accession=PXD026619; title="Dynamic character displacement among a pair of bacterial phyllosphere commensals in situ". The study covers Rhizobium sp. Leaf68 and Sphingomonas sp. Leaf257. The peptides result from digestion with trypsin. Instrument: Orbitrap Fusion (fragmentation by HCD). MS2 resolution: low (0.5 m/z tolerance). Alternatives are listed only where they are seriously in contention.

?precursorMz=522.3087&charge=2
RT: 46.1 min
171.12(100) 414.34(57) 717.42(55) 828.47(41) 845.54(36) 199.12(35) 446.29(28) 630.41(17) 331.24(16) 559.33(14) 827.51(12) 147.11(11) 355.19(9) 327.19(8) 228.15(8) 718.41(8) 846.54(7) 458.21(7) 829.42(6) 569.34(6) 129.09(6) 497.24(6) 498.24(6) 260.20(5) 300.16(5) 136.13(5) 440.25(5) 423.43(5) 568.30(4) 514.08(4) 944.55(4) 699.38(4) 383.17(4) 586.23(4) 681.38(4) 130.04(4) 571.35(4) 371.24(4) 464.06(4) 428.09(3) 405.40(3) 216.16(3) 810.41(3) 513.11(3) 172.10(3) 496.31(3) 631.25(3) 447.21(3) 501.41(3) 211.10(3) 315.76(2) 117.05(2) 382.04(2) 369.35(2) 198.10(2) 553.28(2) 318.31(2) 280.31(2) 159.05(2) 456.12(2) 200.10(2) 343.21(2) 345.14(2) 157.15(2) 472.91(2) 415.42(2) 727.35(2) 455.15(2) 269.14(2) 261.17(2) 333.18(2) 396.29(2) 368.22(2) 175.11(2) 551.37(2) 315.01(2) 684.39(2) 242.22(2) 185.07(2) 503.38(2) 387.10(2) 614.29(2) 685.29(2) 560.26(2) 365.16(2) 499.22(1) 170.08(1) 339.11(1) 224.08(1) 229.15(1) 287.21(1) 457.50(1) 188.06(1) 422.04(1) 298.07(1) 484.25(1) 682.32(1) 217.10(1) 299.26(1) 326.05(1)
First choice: VVQSAIDALK (prob. 0.99)
Modified residues: none; Molecular formula: C46H82N12O15; Precursor error: +0.6 ppm; Bonds covered: 9 of 9; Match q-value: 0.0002
Fragment ions:
  129.09 y1-H2O
  147.11 y1
  171.12 a2
  199.12 b2
  260.20 y2
  315.76 y6++
  327.19 b3
  331.24 y3
  414.34 b4
  415.42 b4 M+1
  446.29 y4
  447.21 y4 M+1
  559.33 y5
  560.26 y5 M+1
  630.41 y6
  631.25 y6 M+1
  699.38 y7-H2O
  717.42 y7
  718.41 y7 M+1
  827.51 y8-H2O
  828.47 y8-NH3
  829.42 y8-NH3 M+1
  845.54 y8
  846.54 y8 M+1
  944.55 y9